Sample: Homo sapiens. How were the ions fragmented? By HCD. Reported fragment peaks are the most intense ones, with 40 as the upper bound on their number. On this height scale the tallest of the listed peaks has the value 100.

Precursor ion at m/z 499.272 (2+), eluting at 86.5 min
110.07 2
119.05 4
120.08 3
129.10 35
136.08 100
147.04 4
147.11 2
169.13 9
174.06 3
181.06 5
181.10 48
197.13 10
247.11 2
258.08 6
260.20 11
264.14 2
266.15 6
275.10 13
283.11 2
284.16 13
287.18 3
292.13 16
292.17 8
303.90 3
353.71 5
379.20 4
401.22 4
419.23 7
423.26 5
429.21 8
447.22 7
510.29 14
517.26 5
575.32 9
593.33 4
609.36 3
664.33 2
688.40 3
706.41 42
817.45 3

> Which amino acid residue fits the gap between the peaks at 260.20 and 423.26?
The peaks are 163.06 apart, matching tyrosine (Y) with residue mass 163.06.

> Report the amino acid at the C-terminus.
Leucine or isoleucine, i.e. L/I.

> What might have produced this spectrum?
YQPVSYKL
Confidence: 0.99
Runners-up: -

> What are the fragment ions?
260.20 y2, 423.26 y3, 510.29 y4, 609.36 y5, 706.41 y6, 353.71 y6^2, 292.13 b2, 688.40 y6-H2O, 817.45 y7-NH3, 275.10 b2-NH3, 264.14 a2, 169.13 internal PV-CO, 197.13 internal PV, 266.15 internal PVS-H2O, 284.16 internal PVS, 292.17 internal YK, 379.20 internal SYK, 447.22 internal PVSY, 575.32 internal PVSYK, 136.08 immonium Y

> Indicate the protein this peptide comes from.
Pancreatic alpha-amylase (AMY2A, P04746), residues 77 to 84 (shared; other genes: 4).